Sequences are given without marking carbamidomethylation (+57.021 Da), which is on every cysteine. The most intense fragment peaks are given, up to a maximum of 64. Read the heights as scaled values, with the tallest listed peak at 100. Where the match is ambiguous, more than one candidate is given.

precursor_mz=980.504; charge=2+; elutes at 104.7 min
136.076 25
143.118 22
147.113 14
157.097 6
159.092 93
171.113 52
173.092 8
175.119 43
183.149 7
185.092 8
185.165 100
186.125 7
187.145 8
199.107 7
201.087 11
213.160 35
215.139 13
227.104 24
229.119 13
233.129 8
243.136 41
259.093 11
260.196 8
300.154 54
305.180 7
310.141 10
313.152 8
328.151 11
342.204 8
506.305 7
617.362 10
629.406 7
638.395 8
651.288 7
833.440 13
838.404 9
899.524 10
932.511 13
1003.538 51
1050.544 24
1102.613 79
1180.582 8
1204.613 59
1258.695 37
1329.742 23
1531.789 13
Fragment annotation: internal VA-CO at 143.118; internal GV at 157.097; imm. W at 159.092; internal VA at 171.113; y(1) at 175.119; a(2) at 215.139; b(2) at 243.136; y(5) at 617.362; y(7) at 833.440; y(8) at 932.511; y(9) at 1003.538; y(10) at 1102.613; y(12) at 1258.695; y(13) at 1329.742; y(15) at 1531.789
Likeliest peptide: LEWSDAGVVAVTDELTVR
Est. probability: 99%
Elemental formula: C86H138N22O30; Backbone bonds with an ion: 10 of 17; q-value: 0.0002; Neutral mass: 1958.993 Da

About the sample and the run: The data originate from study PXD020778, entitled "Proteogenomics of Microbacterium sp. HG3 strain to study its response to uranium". organism=Microbacterium sp. The proteins underwent trypsin digestion. Source instrument: Q Exactive HF.